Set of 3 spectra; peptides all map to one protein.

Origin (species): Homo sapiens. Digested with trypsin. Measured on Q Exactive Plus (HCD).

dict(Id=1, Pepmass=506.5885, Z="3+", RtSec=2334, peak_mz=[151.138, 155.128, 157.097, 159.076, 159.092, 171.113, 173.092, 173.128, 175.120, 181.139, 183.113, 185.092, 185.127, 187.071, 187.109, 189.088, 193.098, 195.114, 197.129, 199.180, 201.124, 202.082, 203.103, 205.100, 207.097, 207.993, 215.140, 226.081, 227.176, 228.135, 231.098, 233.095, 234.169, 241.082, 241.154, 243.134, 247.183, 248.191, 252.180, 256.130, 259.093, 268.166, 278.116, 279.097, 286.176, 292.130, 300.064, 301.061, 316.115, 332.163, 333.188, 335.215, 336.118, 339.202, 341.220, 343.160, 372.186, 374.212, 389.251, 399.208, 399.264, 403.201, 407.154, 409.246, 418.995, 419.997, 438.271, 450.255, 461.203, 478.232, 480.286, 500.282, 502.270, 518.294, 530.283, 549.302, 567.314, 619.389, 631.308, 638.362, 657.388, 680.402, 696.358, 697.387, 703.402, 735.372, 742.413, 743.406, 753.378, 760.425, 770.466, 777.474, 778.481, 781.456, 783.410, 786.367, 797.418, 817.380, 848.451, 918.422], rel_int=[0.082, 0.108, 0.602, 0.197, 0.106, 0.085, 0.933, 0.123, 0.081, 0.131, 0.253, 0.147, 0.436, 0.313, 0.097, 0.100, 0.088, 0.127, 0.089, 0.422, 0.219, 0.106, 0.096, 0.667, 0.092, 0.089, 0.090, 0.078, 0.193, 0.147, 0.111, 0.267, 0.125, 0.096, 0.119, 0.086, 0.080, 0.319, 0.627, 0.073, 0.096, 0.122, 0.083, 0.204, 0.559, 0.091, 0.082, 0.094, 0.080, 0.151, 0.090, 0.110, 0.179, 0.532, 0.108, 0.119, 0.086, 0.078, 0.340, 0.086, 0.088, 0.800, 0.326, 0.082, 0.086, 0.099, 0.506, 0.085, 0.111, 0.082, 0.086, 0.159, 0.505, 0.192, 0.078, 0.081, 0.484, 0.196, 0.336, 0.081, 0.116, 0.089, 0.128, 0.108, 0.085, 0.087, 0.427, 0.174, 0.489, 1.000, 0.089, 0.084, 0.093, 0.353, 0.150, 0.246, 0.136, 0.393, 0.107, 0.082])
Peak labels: b2 at 173.092; y3 at 403.201; b3 at 286.176; y3-CH4SO at 339.202; y4-CH4SO at 438.271; y4 at 502.270; y7-CH4SO at 753.378; y5-CH4SO at 567.314; y1 at 185.127; y7 at 817.380; y5 at 631.308; y2 at 332.163; y6-CH4SO at 696.358; b3-H2O at 268.166; LIN internal at 341.220; b4 at 399.264; y8 at 918.422; GEE internal at 316.115
Suggested sequence: TALINSTGEEVAM[+15.9949]R[+10.0083]
How sure: 0.99

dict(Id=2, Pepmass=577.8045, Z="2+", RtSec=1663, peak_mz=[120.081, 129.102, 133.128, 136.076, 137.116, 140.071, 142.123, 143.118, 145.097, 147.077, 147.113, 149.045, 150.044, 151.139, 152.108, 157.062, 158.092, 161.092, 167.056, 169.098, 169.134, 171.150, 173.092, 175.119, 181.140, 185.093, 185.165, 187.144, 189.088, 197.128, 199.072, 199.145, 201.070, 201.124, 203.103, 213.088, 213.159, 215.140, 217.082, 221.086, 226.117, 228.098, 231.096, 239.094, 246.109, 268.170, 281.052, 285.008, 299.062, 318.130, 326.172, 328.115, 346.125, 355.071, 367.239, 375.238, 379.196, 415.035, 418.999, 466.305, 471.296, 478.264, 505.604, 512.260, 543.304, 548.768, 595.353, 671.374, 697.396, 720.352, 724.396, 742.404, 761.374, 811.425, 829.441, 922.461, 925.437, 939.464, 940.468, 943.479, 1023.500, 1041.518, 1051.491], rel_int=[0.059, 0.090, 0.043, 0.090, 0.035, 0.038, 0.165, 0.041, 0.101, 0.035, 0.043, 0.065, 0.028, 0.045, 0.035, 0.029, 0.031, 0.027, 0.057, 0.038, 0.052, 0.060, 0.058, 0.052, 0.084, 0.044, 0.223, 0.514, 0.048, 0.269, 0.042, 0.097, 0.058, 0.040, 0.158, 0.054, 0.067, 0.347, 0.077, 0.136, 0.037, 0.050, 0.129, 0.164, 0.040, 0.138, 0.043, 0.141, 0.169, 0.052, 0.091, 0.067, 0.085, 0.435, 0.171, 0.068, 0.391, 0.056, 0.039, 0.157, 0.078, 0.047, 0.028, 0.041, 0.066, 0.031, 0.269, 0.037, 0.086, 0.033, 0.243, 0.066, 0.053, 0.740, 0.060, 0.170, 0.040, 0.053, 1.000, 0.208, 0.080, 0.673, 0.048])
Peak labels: y8 at 940.468; y7 at 811.425; y9 at 1041.518; a2 at 187.144; b2 at 215.140; b2-H2O at 197.128; y5 at 595.353; y6 at 724.396; y3 at 367.239; y8-H2O at 922.461; TE-CO internal at 203.103; y4 at 466.305; y2 at 268.170; TE internal at 231.096; VV internal at 199.145; b3-H2O at 326.172; ESE internal at 346.125; y1 at 181.140; y9-H2O at 1023.500; ES internal at 217.082; ESE-H2O internal at 328.115; VV-CO internal at 171.150; TE-H2O internal at 213.088; TES internal at 318.130; ES-CO internal at 189.088; ES-H2O internal at 199.072; y9-H2O++ at 512.260
Suggested sequence: ITESEEVVSR[+6.0201]
How sure: 0.99

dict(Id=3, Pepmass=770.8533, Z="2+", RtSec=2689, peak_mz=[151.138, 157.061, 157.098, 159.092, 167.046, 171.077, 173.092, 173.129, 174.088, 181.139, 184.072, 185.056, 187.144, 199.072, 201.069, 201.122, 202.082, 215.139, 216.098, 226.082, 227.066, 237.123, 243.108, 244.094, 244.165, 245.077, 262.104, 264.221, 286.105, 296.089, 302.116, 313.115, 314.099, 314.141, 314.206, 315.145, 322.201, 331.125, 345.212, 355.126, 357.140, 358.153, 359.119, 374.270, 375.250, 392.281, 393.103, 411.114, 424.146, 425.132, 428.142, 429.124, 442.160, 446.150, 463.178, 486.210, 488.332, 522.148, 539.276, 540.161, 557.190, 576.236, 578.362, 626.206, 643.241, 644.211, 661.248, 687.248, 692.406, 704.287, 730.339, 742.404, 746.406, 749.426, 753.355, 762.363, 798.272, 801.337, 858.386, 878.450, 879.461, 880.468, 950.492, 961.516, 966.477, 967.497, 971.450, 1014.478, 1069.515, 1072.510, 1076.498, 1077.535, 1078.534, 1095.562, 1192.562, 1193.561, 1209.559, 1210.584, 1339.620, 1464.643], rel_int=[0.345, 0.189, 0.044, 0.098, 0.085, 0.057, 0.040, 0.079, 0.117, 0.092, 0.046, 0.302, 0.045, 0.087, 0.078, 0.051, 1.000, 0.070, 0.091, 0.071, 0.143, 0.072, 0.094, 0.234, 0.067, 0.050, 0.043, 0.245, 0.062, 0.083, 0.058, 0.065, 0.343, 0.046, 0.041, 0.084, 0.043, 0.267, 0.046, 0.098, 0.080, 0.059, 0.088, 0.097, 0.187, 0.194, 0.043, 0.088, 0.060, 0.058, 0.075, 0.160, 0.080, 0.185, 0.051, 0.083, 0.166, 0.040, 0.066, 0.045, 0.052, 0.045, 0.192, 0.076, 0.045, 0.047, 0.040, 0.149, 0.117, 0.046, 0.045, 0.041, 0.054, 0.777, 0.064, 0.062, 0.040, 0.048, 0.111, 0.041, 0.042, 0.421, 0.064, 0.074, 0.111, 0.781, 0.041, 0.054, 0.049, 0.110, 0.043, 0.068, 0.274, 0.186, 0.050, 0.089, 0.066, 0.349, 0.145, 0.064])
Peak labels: b2 at 202.082; y8 at 967.497; y6 at 749.426; y7 at 880.468; y10 at 1210.584; y1 at 151.138; b3-NH3 at 314.099; b2-NH3 at 185.056; y9-NH3 at 1078.534; b3 at 331.125; y2 at 264.221; NE internal at 244.094; y3 at 392.281; y4 at 578.362; y3-NH3 at 375.250; y9 at 1095.562; b4 at 446.150; b4-NH3 at 429.124; y11 at 1339.620; ED-H2O internal at 227.066; a2 at 174.088; y5 at 692.406; imm W at 159.092; y3-H2O at 374.270; QS internal at 216.098; y10-NH3 at 1193.561; NED internal at 359.119; WQ internal at 315.145; GNWQ internal at 486.210; b4-H2O at 428.142; NE-H2O internal at 226.082; y9-H2O at 1077.535; y9-H2O++ at 539.276; b3-H2O at 313.115; GNW internal at 358.153; b5-NH3 at 557.190; ED internal at 245.077; y10-H2O at 1192.562; b6-NH3 at 644.211; b2-H2O at 184.072; b6-H2O at 643.241; b6 at 661.248
Suggested sequence: SNEDQSMGNWQIK[+4.0251]
How sure: 0.99

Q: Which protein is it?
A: Prelamin-A/C (LMNA, P02545).

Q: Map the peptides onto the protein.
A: ITESEEVVSR (63-72), SNEDQSMGNWQIK (458-470), TALINSTGEEVAMR (528-541).

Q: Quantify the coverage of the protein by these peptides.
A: Covered: 37 of 664 residues = 6%.